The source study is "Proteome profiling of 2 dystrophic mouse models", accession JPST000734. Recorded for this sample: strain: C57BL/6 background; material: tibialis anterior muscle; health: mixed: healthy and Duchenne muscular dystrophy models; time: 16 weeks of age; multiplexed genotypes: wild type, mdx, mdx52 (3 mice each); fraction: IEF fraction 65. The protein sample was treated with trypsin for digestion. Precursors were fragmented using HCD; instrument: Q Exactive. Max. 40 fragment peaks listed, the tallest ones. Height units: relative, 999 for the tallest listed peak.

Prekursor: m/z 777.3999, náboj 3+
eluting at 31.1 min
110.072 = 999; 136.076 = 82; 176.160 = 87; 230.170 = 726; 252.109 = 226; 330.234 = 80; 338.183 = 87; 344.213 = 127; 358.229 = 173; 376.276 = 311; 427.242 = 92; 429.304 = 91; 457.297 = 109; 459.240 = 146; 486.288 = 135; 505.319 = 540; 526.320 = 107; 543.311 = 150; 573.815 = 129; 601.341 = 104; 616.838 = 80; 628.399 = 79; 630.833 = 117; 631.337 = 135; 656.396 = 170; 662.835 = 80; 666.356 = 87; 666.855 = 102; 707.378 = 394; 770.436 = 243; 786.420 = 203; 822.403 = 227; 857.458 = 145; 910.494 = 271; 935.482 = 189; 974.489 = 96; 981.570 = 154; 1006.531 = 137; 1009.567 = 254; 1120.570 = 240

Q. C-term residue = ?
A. Lysine (K).

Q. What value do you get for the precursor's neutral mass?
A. Multiplying (m/z − 1.00728) by 3 gives a neutral mass of 2329.178 Da.

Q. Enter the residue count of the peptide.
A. Residues: 18.

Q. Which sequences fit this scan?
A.
- (tmt)-QGAGLNM(ox)GVHNALDSDEK(tmt) [0.99]

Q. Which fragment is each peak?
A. [(376.276, "y1"), (505.319, "y2"), (707.378, "y4"), (822.403, "y5"), (935.482, "y6"), (1006.531, "y7"), (1120.570, "y8"), (358.229, "b1"), (486.288, "b3"), (543.311, "b4"), (656.396, "b5"), (770.436, "b6"), (974.489, "b8"), (662.835, "b11++"), (459.240, "y6-H2O++"), (910.494, "b8-CH4SO"), (1009.567, "b9-CH4SO"), (330.234, "a1"), (628.399, "a5"), (252.109, "internal HN"), (110.072, "imm H"), (230.170, "intact tag")]

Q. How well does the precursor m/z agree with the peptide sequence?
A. The theoretical value, m/z 777.3985, yields a relative error of +1.7 ppm.

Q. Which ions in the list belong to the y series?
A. y1, y2, y4, y5, y6, y7 and y8.

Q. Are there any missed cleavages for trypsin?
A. No missed cleavages.